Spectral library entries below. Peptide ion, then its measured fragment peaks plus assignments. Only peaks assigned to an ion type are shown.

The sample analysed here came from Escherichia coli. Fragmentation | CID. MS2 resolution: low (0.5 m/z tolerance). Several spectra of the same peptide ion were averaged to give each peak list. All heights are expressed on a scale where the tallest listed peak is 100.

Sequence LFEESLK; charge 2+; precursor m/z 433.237
m/z 233.10; i 16; ann a2
m/z 261.00; i 20; ann b2
m/z 347.40; i 2; ann y3
m/z 424.40; i 14; ann precursor-H2O²⁺
m/z 476.20; i 6; ann y4
m/z 519.10; i 1; ann b4
m/z 587.30; i 3; ann y5-H2O
m/z 605.20; i 100; ann y5
m/z 752.20; i 15; ann y6
Confidence: confident, 99%

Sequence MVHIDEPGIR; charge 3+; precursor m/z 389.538
m/z 175.10; i 5; ann y1
m/z 203.10; i 5; ann a2
m/z 221.70; i 90; ann y4²⁺
m/z 288.20; i 8; ann y2
m/z 298.90; i 26; ann b5²⁺
m/z 328.20; i 9; ann y3-NH3
m/z 345.30; i 84; ann y3
m/z 354.40; i 14; ann b6-H2O²⁺
m/z 363.30; i 81; ann b6²⁺
m/z 400.30; i 5; ann y7²⁺
m/z 411.90; i 12; ann b7²⁺
m/z 442.40; i 100; ann y4
m/z 443.30; i 18; ann y4 M+1
m/z 468.80; i 18; ann y8²⁺
m/z 481.40; i 4; ann b4
m/z 509.50; i 35; ann y9-H2O²⁺
m/z 518.40; i 82; ann y9²⁺
m/z 571.30; i 5; ann y5
m/z 596.20; i 15; ann b5
m/z 597.30; i 5; ann b5 M+1
m/z 725.40; i 46; ann b6
m/z 726.30; i 19; ann b6 M+1
Confidence: confident, 99%